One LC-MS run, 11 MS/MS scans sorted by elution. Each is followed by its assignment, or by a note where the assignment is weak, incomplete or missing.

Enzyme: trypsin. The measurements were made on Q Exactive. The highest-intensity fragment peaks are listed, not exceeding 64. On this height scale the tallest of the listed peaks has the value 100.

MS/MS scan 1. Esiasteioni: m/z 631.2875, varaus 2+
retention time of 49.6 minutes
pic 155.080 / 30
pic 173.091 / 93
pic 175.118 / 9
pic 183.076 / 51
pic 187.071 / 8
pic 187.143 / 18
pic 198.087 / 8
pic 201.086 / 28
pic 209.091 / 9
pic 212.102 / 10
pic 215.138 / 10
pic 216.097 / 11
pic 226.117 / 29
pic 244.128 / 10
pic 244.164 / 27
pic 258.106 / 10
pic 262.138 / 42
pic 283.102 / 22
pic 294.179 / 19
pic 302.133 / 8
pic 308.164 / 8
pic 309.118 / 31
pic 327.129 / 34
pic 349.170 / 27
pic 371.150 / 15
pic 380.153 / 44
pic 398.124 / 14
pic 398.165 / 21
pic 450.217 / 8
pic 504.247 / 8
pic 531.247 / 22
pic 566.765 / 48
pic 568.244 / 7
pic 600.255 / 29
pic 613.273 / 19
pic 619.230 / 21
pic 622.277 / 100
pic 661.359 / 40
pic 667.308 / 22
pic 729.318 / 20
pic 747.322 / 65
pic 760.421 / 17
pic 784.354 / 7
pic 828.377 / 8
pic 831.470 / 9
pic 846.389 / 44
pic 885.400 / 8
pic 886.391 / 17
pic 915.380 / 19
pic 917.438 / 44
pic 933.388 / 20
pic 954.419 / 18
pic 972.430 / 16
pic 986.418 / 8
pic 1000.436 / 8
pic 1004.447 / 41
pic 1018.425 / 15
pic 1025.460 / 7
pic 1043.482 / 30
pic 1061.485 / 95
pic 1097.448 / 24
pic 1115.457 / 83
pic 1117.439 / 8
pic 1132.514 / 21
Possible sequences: unidentified

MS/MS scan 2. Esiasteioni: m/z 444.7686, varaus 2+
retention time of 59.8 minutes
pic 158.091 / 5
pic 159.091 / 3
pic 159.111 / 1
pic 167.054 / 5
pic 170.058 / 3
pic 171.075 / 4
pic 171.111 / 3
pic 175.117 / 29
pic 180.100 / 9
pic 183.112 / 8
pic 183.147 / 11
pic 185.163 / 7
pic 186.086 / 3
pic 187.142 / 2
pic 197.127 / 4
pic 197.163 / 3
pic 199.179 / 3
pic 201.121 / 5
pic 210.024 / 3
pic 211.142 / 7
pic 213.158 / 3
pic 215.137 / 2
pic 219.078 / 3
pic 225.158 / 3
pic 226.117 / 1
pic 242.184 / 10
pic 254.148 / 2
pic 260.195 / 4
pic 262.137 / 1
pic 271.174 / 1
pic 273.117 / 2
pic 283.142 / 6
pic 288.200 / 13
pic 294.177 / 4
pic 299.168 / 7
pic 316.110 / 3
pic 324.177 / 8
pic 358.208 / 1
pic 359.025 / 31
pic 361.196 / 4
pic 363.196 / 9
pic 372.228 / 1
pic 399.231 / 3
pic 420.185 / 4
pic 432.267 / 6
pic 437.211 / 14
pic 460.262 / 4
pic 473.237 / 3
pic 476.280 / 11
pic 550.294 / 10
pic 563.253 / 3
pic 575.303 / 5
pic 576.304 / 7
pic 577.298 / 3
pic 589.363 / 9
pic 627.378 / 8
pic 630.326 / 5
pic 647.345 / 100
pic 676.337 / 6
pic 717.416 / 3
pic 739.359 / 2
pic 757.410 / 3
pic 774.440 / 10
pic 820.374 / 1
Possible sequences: {"LGQLLSTR with an M+1 precursor": "very strong, 98%"}
Theoretical neutral mass: 886.5236 Da
Peak identities:
158.091	y1-NH3+
171.111	b2+
175.117	y1+
271.174	a3+
299.168	b3+
363.196	y3+
476.280	y4+
589.363	y5+
717.416	y6+
757.410	y7-NH3+
774.440	y7+

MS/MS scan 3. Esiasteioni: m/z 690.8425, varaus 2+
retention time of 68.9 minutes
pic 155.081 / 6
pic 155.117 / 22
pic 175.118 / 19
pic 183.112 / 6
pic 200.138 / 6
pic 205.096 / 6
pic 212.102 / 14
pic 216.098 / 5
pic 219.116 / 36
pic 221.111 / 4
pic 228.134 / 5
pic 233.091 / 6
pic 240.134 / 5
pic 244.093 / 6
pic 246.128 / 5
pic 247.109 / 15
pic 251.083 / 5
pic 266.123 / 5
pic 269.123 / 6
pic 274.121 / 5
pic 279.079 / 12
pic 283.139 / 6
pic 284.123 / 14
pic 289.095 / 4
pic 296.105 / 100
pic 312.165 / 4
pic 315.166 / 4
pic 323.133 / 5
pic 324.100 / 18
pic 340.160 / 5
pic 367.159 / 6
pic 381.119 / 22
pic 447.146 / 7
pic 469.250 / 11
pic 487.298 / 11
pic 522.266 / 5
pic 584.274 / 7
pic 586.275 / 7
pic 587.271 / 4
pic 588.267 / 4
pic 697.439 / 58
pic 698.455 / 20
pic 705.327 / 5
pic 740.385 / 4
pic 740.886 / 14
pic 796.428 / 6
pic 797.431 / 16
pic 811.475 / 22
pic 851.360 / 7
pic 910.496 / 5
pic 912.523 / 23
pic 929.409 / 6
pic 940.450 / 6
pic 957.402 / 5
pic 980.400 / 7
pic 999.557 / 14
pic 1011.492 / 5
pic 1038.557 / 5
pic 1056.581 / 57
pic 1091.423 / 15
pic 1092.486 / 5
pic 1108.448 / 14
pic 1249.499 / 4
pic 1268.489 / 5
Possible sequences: {"C(+57.02)YGSTNPINVVR with an M+1 precursor": "very strong, 99%"}
Theoretical neutral mass: 1378.6663 Da
Peak identities:
175.118	y1+
200.138	int(IN-CO)
212.102	int(NP)
216.098	int(TN)
228.134	int(IN)
296.105	a2+
324.100	b2+
381.119	b3+
487.298	y4+
697.439	y6+
811.475	y7+
912.523	y8+
999.557	y9+
1038.557	y10-H2O+
1056.581	y10+

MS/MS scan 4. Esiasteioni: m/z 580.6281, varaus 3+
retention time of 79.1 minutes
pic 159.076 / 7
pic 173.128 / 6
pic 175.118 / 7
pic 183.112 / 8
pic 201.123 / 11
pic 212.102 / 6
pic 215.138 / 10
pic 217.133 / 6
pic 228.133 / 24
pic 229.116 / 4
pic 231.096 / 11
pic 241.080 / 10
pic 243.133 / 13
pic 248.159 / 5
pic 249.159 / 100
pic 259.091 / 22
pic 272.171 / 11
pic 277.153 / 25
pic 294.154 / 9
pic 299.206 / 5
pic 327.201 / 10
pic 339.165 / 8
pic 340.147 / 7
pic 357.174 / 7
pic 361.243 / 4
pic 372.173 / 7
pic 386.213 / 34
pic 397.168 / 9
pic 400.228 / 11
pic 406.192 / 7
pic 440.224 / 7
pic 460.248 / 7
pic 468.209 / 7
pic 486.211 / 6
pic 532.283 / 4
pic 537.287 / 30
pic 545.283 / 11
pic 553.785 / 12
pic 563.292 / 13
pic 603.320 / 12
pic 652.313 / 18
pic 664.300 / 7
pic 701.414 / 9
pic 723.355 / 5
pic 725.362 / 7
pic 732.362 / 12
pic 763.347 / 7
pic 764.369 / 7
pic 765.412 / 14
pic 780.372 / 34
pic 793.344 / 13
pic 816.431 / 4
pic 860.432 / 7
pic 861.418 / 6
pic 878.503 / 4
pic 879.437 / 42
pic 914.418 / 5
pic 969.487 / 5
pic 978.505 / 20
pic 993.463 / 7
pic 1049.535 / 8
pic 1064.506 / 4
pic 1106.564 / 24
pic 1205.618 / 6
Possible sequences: unassigned

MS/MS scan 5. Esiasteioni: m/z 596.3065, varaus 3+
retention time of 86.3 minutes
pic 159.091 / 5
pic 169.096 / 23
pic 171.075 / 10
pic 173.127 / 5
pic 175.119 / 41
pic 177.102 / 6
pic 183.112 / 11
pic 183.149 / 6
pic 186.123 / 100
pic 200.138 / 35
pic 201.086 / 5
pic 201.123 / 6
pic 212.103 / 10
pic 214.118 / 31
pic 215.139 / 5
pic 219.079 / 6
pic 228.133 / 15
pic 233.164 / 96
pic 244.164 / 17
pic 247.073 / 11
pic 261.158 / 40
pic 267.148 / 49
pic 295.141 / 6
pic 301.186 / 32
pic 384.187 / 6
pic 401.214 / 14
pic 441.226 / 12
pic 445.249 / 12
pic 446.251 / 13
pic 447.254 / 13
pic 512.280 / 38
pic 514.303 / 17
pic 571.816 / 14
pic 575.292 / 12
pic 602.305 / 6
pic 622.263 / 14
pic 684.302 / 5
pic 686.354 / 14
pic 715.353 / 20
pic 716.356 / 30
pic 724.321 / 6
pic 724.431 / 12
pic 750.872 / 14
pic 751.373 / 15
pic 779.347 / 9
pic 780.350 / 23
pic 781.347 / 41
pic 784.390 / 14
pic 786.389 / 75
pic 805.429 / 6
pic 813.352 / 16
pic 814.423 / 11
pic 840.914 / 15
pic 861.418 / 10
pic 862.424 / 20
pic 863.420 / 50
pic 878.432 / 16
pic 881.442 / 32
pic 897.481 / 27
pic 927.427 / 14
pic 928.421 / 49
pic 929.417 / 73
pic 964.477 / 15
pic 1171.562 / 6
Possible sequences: {"NVAENDDRFPILPER with an M+2 precursor": "very strong, 99%"}
Theoretical neutral mass: 1783.8853 Da
Peak identities:
175.119	y1+
186.123	a2+
214.118	b2+
267.148	b3-H2O+
384.187	y3-NH3+
401.214	y3+
514.303	y4+
571.816	y9++
686.354	y11++
724.431	y6+
750.872	y12++
751.373	y12++ 13C
786.389	y13++

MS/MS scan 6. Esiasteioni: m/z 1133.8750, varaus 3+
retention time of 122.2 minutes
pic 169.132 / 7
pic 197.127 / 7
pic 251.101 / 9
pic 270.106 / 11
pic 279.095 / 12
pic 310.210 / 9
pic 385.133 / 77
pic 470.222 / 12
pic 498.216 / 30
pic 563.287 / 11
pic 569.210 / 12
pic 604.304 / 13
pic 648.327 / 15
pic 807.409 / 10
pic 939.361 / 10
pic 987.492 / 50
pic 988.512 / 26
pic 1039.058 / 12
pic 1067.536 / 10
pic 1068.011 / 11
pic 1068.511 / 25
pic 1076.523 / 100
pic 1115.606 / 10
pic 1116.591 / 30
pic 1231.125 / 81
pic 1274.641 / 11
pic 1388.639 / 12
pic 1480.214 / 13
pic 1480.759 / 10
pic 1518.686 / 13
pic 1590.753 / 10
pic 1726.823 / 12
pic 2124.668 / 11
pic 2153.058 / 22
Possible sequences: {"YDYPGDDIPVIPGSALHAMNGTQPEIGESSIR": "weak, 60%", "something else": "weak, 40%"}
Peak identities:
169.132	int(PV-CO)
197.127	int(PV)
251.101	a2+
270.106	int(PGD)
279.095	b2+
310.210	int(IPV)
385.133	int(PGDD)
498.216	int(PGDDI)
563.287	int(PGSALH)
648.327	y6+
939.361	b8+
987.492	y9+
1067.536	y21-H2O++
1068.011	y21-NH3++
1068.511	y21-NH3++ 13C
1076.523	y21++
1231.125	y24++
1518.686	y14+
1726.823	y16+

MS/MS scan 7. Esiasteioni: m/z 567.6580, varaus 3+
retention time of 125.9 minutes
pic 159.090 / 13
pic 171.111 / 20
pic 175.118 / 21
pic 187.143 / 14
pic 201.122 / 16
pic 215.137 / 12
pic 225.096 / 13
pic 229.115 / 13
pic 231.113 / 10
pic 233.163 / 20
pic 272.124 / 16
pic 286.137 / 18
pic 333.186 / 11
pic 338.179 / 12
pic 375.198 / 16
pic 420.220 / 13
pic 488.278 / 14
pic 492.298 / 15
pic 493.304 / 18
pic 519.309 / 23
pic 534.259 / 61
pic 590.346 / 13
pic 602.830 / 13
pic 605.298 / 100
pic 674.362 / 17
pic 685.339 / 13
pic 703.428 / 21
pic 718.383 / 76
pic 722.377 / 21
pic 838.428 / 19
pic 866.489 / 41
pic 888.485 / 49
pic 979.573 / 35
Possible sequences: {"LGDVLSHLYLASATLK": "strong, 90%"}
Theoretical neutral mass: 1699.9509 Da
Peak identities:
171.111	b2+
272.124	int(GDV)
286.137	b3+
338.179	int(LSH)
519.309	y5+
590.346	y6+
703.428	y7+
722.377	b7+
866.489	y8+
979.573	y9+

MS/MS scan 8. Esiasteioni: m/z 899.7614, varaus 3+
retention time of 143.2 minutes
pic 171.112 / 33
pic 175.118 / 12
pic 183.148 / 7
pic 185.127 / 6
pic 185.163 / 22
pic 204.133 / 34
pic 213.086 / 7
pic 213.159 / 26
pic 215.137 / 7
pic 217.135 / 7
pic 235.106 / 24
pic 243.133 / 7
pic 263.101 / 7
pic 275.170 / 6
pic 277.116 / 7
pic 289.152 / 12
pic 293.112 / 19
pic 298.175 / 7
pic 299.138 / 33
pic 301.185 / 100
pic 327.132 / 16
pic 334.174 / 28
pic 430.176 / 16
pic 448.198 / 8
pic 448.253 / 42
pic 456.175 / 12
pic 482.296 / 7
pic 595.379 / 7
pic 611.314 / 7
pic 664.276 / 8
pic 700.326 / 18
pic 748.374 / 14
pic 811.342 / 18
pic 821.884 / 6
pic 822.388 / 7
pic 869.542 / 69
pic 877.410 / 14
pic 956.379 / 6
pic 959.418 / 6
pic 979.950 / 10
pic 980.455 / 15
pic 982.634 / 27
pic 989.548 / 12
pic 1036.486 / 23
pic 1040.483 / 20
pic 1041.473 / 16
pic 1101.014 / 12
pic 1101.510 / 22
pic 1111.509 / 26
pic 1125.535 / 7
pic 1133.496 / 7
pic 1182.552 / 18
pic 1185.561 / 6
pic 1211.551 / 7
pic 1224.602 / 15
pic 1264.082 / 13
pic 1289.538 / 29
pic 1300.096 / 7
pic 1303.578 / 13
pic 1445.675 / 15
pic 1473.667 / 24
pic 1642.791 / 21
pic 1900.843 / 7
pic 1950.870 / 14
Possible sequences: {"VAYYELMNAPDLALAYEHYFPGK and a sodium ion in place of a proton (+21.982 Da), position not fixed by the fragments": "strong, 90%"}
Peak identities:
171.112	b2+
185.127	int(LA)
204.133	y2+
215.137	int(EL-CO)
235.106	int(AY)
243.133	int(EL)
293.112	int(YE)
299.138	int(YY-CO)
301.185	y3+
327.132	int(YY)
334.174	b3+
448.198	int(HYF)
448.253	y4+
456.175	int(YYE)
611.314	y5+
748.374	y6+
821.884	y14++
822.388	y14++ 13C
877.410	y7+
979.950	y17++
980.455	y17++ 13C
1036.486	y18++
1040.483	y8+
1101.014	y19++
1101.510	y19++ 13C
1111.509	y9+
1182.552	y20++
1224.602	y10+
1264.082	y21++
1289.538	b11+
1445.675	a13+
1473.667	b13+
1642.791	y14+

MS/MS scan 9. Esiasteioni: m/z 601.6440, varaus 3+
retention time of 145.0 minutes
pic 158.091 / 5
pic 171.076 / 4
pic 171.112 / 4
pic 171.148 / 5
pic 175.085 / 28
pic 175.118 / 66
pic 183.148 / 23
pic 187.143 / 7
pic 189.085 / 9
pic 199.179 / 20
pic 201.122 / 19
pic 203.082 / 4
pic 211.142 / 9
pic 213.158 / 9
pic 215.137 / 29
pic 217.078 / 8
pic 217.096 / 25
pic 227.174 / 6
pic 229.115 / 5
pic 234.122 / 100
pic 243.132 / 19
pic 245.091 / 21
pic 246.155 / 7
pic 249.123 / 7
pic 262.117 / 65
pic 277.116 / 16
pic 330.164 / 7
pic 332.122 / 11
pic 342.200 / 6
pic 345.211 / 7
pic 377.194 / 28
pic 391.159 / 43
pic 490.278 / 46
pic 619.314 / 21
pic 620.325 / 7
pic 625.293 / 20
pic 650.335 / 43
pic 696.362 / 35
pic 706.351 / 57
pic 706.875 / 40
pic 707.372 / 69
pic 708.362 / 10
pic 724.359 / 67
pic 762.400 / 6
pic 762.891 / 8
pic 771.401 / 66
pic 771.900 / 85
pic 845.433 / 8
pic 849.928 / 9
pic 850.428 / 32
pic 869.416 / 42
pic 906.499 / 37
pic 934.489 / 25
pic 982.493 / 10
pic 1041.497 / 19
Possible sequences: no reliable match

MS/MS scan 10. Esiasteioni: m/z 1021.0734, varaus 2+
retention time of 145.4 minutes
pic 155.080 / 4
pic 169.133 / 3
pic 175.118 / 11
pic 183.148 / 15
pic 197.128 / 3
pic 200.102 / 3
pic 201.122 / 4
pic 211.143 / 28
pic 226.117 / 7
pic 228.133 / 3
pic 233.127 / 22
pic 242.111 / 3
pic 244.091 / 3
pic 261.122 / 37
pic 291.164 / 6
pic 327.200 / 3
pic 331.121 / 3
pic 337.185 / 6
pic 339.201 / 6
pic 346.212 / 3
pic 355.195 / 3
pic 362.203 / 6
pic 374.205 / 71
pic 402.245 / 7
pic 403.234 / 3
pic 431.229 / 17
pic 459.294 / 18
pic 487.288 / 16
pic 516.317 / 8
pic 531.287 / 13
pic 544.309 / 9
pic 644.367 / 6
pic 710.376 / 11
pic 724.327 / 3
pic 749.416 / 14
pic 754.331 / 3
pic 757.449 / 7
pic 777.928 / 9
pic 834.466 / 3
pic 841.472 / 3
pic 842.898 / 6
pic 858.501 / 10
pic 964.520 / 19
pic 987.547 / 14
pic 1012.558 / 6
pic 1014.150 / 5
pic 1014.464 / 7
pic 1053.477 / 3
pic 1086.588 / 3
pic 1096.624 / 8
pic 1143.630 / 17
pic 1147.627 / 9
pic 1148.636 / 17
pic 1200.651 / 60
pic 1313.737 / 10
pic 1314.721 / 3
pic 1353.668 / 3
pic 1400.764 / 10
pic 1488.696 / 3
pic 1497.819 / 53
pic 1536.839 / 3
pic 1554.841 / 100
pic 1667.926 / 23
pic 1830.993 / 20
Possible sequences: {"IPYIGPSLGGVETLVE(+14.02)QVR": "very weak, 35%", "something else": "moderate, 65%"}
Peak identities:
155.080	int(GP)
175.118	y1+
183.148	a2+
201.122	int(SL)
211.143	b2+
228.133	int(QV)
233.127	int(PY-CO)
242.111	int(GPS)
261.122	int(PY)
327.200	int(LGGV)
346.212	a3+
355.195	int(IGPS)
374.205	b3+
402.245	y3+
431.229	int(PYIG)
459.294	a4+
487.288	b4+
516.317	a5+
544.309	b5+
644.367	y5+
710.376	b7-H2O+
749.416	y14++
757.449	y6+
777.928	y15++
834.466	y16++
841.472	b8+
858.501	y7+
964.520	y18++
987.547	y8+
1012.558	p-NH3++
1143.630	y10+
1200.651	y11+
1313.737	y12+
1400.764	y13+
1497.819	y14+
1536.839	y15-H2O+
1554.841	y15+
1667.926	y16+
1830.993	y17+

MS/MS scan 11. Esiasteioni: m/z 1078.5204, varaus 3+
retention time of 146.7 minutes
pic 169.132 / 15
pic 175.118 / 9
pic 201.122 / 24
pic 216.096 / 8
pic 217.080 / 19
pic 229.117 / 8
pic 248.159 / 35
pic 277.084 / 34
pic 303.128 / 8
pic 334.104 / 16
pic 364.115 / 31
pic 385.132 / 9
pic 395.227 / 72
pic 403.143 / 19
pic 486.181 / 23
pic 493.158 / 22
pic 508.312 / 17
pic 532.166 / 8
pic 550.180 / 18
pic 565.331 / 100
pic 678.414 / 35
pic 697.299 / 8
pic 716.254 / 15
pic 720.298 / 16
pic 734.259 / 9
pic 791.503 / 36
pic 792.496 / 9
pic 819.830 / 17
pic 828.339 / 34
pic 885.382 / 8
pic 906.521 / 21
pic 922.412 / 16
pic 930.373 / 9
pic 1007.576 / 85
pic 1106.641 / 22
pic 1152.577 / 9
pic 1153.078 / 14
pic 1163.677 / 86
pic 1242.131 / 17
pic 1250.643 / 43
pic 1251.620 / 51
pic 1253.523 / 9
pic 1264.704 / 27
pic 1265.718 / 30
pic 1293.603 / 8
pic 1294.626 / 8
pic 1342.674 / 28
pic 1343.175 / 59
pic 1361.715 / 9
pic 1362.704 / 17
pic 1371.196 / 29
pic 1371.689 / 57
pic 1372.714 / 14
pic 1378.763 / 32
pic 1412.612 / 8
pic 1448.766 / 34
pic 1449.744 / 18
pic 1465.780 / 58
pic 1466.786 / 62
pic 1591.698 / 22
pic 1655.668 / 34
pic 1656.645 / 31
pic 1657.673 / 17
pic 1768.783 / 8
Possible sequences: {"TDM(+15.99)EGPSPVTSLSAEDISNTGVTDLIGLFTK + a sodium ion in place of a proton (+21.982 Da) (site open)": "strong, 90%"}
Peak identities:
201.122	int(VT)
216.096	int(NT)
217.080	b2+
229.117	int(DI)
248.159	y2+
277.084	int(M(+15.99)E)
303.128	int(SNT)
334.104	int(M(+15.99)EG)
364.115	b3+
395.227	y3+
486.181	b5-CH4SO+
493.158	b4+
508.312	y4+
532.166	b5-H2O+
550.180	b5+
565.331	y5+
678.414	y6+
716.254	b7-H2O+
734.259	b7+
791.503	y7+
906.521	y8+
930.373	b9+
1007.576	y9+
1106.641	y10+
1152.577	y22++
1153.078	y22++ 13C
1163.677	y11+
1242.131	y24-NH3++
1250.643	y24++
1264.704	y12+
1265.718	y12+ 13C
1342.674	y26++
1343.175	y26++ 13C
1361.715	y13-NH3+
1371.196	y27++
1371.689	y27++ 13C
1378.763	y13+
1448.766	y14-NH3+
1465.780	y14+
1466.786	y14+ 13C
1655.668	b16+